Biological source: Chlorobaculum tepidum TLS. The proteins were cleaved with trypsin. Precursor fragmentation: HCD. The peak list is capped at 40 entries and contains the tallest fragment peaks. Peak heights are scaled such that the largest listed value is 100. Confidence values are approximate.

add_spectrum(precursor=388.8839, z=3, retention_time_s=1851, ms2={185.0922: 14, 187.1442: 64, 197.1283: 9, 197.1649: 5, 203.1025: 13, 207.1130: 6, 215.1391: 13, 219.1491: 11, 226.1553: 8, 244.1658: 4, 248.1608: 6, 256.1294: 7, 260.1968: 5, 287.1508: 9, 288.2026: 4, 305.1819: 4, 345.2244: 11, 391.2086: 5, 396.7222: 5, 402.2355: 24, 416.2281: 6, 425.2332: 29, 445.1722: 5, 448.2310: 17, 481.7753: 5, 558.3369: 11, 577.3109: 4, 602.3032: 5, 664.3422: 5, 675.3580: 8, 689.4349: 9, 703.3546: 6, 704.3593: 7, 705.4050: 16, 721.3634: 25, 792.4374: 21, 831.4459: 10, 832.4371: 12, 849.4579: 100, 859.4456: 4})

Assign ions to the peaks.
849.4579: y(8)
187.1442: int(TL-CO)
425.2332: y(8) 2+
402.2355: y(4)
792.4374: y(7)
448.2310: int(GSFR)
705.4050: y(6)
185.0922: b(2)-H2O
215.1391: int(TL)
203.1025: b(2)
832.4371: y(8)-NH3
558.3369: y(5)
831.4459: y(8)-H2O
197.1283: int(TL-H2O)
256.1294: int(PGT)
248.1608: y(2)
416.2281: y(8)-H2O 2+
481.7753: y(9) 2+
396.7222: y(7) 2+
391.2086: int(SFR)
305.1819: y(3)

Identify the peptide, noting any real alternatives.
TTLGSFRPGTK
Confidence in the match: firm, 99%

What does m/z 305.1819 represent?
m/z 305.1819 is y(3): the last 3 residues (GTK), charge 1+.